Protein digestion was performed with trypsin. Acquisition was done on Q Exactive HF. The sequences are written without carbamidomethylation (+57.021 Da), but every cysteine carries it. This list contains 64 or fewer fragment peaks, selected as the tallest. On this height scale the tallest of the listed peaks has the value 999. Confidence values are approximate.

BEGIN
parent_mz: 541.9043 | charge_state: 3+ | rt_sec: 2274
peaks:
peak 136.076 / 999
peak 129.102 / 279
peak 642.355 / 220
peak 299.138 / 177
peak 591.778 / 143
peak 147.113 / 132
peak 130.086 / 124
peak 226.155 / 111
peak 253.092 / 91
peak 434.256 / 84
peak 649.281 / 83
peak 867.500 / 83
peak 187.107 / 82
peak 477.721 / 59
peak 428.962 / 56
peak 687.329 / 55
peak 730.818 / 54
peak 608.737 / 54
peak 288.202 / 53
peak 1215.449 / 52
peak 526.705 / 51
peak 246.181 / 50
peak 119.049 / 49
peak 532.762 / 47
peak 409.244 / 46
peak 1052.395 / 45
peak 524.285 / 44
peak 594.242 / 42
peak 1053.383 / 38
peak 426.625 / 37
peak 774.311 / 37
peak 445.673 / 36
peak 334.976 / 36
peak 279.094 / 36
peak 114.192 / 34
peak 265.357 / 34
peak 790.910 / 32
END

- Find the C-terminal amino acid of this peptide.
  The residue is lysine (K).

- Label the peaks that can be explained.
  147.113 y1, 246.181 y2, 409.244 y3, 687.329 y5, 591.778 y9(2+), 649.281 y10(2+), 730.818 y11(2+), 1215.449 b9, 129.102 y1-H2O, 130.086 y1-NH3, 299.138 a2, 253.092 int. DH, 279.094 int. YD, 136.076 Imm-Y

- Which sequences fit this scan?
  YYDHDKDYDYVK, probability 99%